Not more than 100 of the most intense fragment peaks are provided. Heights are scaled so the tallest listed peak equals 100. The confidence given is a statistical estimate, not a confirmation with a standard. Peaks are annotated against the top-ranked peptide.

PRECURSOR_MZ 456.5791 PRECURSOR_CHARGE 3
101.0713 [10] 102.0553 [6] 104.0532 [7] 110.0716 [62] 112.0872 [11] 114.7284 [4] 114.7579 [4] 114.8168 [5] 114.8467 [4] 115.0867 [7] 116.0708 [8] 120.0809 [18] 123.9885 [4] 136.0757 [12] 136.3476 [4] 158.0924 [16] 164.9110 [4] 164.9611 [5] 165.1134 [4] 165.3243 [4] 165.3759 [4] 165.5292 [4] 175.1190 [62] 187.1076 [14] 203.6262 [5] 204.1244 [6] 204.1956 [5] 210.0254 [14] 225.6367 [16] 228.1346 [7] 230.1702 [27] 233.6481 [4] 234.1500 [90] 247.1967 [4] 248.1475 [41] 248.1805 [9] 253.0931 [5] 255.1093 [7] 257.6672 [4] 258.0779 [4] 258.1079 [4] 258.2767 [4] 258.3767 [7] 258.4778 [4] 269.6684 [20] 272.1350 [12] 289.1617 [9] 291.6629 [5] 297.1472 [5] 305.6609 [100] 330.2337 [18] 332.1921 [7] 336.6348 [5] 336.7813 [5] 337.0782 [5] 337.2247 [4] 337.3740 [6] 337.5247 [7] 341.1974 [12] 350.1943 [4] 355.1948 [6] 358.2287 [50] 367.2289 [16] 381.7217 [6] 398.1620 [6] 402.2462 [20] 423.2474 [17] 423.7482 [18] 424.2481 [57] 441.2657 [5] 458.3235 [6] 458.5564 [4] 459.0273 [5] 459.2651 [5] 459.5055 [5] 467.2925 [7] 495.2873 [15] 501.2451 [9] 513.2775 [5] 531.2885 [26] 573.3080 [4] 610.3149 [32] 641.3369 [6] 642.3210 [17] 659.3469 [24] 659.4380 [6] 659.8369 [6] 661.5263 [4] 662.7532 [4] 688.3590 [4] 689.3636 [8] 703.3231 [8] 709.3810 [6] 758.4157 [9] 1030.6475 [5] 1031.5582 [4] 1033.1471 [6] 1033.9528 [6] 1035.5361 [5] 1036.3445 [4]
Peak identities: 175.1190 -> y1 +R | 289.1617 -> y2 +N | 402.2462 -> y3 +L | 531.2885 -> y4 +E | 659.3469 -> y5 +Q | 758.4157 -> y6 +V | 358.2287 -> b1 +(tmt)-Q | 495.2873 -> b2 +H | 248.1475 -> b2++ | 610.3149 -> b3 +D | 305.6609 -> b3++ | 709.3810 -> b4 +V | 355.1948 -> b4++ | 158.0924 -> y1-NH3 | 272.1350 -> y2-NH3 | 513.2775 -> y4-H2O | 641.3369 -> y5-H2O | 642.3210 -> y5-NH3 | 297.1472 -> b3-NH3++ | 330.2337 -> a1 | 467.2925 -> a2 | 228.1346 -> int(VQ) | 253.0931 -> int(HD) | 258.1079 -> int(QE) | 101.0713 -> immonium Q | 102.0553 -> immonium E | 110.0716 -> immonium H | 112.0872 -> immonium R-NH3 | 230.1702 -> tag ion
Ranked matches:
1. (tmt)-QHDVQELNR (very high, 99%)
Monoisotopic mass: 1366.7156 Da; Error: -0.1 ppm; Bonds covered: 8 of 8; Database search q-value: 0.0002; Protein match: Ubiquitin carboxyl-terminal hydrolase 40 (Usp40, Q8BWR4); Residues whose order the peaks leave open: none

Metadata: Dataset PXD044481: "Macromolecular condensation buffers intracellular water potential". Sample species: Mus musculus. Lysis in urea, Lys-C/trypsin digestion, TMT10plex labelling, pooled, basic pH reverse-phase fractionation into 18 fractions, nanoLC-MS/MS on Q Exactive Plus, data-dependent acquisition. Enzyme used for proteolysis: trypsin. MS/MS fragmentation: HCD.